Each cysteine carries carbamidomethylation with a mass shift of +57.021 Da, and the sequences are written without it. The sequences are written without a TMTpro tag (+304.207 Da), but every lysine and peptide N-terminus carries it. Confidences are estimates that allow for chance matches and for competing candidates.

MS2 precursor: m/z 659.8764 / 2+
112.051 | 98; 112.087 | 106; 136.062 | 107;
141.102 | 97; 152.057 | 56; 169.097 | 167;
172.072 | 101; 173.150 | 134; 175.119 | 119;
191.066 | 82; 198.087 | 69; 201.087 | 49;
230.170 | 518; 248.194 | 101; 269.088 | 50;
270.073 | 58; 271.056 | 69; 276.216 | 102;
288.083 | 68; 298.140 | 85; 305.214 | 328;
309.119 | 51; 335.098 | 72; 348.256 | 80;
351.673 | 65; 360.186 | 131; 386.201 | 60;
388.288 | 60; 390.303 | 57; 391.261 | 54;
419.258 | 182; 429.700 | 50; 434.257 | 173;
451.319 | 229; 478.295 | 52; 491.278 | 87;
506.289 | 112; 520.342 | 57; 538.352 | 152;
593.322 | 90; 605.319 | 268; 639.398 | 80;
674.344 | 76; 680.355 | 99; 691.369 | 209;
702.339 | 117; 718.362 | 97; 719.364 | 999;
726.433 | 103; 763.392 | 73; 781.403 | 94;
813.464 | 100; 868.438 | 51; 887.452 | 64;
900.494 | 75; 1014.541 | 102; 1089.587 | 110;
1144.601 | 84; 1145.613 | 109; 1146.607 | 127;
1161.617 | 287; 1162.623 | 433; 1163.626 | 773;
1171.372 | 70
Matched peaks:
451.319,y1
538.352,y2
639.398,y3
726.433,y4
813.464,y5
900.494,y6
419.258,b1
506.289,b2
593.322,b3
680.355,b4
781.403,b5
868.438,b6
520.342,y2-18
763.392,b5-18
391.261,a1
478.295,a2
305.214,cleaved tag
Possible sequences:
1. NSSSTSK: 99%
PTMs: only the fixed ones
Formula: C42[13C]14H97N11[15N]4O20
Precursor error: -0.2 ppm
Taxon: Homo sapiens
Precursor neutral mass: 1317.738 Da
Residues the ladder does not order: none

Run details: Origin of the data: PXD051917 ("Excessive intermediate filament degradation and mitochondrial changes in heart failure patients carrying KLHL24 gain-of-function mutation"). The sample analysed here came from Homo sapiens. The digesting enzyme was trypsin. Fragmentation: HCD; instrument: Orbitrap Exploris 480.